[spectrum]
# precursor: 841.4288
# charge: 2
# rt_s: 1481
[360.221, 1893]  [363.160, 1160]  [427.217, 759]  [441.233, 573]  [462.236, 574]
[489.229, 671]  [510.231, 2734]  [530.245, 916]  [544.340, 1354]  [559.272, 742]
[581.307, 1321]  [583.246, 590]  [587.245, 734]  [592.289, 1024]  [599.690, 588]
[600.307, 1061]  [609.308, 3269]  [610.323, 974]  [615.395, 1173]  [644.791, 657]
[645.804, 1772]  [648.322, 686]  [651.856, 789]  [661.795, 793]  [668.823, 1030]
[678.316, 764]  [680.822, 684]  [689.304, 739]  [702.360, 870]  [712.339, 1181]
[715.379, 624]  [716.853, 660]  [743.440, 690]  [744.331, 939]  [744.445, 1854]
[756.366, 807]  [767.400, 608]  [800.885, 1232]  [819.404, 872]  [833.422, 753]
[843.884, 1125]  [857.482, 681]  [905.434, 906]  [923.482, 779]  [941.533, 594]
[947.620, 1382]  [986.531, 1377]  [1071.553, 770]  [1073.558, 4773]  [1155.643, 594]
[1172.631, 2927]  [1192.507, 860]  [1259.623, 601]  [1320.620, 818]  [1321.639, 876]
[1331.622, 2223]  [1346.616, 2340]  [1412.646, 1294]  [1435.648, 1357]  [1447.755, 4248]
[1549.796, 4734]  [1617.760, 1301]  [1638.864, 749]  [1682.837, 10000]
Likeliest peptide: FSQFVSENQAALKVN
ID confidence: 99%
Mods: none | Formula: C75H116N20O24 | Calculated mass: 1680.8471 Da | Precursor error: -2.4 ppm | Matched intensity: 39% | Backbone bonds with an ion: 10 of 14 | Specificity: one end was not made by the enzyme
Labelled peaks: y3 +KVN at 360.221 | y5 +AL at 544.340 | y7 +QA at 743.440 | y8 +N at 857.482 | y9 +E at 986.531 | y10 +S at 1073.558 | y11 +V at 1172.631 | y13 +QF at 1447.755 | b3 +FSQ at 363.160 | b4 +F at 510.231 | b5 +V at 609.308 | b14 at 1549.796 | y13-H2O++ at 715.379 | b6-H2O at 678.316 | b11-NH3 at 1192.507 | b13-H2O++ at 716.853 | a5 at 581.307 | SQFV internal at 462.236

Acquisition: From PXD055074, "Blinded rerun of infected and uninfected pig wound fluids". The sample is from Sus scrofa domesticus. Sample conditions: material: wound fluid from dressing; time: 24 hours post infection (day 1); extract: endogenous peptides (30 kDa filtrate). Proteins were proteolysed with trypsin. MS used: timsTOF HT.